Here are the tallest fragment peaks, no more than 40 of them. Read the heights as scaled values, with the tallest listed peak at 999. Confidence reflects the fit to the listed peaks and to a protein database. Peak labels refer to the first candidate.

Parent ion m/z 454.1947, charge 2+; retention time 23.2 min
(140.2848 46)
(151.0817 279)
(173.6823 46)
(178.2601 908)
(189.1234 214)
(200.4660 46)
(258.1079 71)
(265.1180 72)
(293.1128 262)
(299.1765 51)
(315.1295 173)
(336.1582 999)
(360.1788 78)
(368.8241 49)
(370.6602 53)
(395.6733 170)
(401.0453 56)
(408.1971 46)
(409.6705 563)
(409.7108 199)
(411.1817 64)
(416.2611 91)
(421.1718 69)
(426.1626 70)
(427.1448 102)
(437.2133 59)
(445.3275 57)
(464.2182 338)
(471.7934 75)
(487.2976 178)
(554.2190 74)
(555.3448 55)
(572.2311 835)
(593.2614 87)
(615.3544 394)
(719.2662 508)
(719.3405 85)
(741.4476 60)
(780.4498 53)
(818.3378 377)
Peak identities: 189.1234 y2; 336.1582 y3; 464.2182 y5; 593.2614 y6; 315.1295 b3; 572.2311 b6; 719.2662 b7; 818.3378 b8; 426.1626 b4-H2O; 427.1448 b4-NH3; 554.2190 b6-H2O; 258.1079 int EQ
Leading candidate: GEQEGAM(ox)VA
Reliability: high
Runners-up: n/a
Modified residues: oxidation on M7; Chemical formula: C35H58N10O16S; Calculated monoisotopic mass: 906.3753 Da; Error: -0.5 ppm; Explained intensity: 48%; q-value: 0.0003; Taxon: Homo sapiens; Precursor neutral mass: 906.375 Da; Order not fixed by the main ion series: G1-Q3, G5-A6
Looks chimeric with: YEQAARVA (2+), giving 293.1128 b2; 416.2611 y4; 421.1718 b3; 487.2976 y5; 615.3544 y6

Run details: The sample originates from Homo sapiens. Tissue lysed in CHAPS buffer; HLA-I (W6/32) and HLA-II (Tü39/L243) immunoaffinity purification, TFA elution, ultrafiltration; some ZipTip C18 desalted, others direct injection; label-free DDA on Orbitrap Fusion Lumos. Sample details: material: brain tumor tissue; clinical group: medulloblastoma; extract: HLA class I immunoprecipitation (W6/32). No enzymatic digestion preceded the measurement of these peptides. Note that the data were acquired on Orbitrap Fusion Lumos with CID fragmentation.